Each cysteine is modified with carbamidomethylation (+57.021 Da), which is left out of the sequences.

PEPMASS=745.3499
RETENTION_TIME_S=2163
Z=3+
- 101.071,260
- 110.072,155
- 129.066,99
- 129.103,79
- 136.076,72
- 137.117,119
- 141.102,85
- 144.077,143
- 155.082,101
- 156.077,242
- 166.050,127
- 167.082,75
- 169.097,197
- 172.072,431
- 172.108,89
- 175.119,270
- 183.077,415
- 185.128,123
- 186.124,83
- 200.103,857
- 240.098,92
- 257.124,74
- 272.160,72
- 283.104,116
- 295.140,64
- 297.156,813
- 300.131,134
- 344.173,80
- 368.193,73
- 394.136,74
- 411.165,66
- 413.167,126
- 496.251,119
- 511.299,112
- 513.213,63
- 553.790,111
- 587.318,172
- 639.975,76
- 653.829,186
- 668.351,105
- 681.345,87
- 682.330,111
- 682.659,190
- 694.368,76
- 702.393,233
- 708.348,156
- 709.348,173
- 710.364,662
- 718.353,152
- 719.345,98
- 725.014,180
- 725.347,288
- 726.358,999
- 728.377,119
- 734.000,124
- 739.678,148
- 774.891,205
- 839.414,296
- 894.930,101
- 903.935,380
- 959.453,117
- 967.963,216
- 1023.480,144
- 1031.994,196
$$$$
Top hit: (carb)-QQQEELEAEHGTGDKPAAPR - confident, 99%
Error: -3.6 ppm; Protein: Bystin (BYSL, Q13895); Observed mass: 2233.028 Da
Assignments: y1 175.119 | y3++ 172.108 | y5 511.299 | y11++ 553.790 | y13++ 653.829 | y14++ 718.353 | y15++ 774.891 | y16++ 839.414 | y17++ 903.935 | y18++ 967.963 | y19++ 1031.994 | b1 172.072 | b2 300.131 | y14-H2O++ 709.348 | y17-H2O++ 894.930 | y18-NH3++ 959.453 | y19-NH3++ 1023.480 | b2-NH3 283.104 | b3-NH3 411.165 | a1 144.077 | precursor-NH3+++ 739.678 | imm Q 101.071 | imm H 110.072

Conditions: The sample is from Homo sapiens. Recorded for this sample: material: cells; strain: 143B.TK- and its rho0 derivative (mixed); method: SILAC labelling, Q Exactive; silac mix: rho0 cells versus parental 143B.TK- cells. Cleaved with trypsin. The technique used to fragment the peptides was HCD.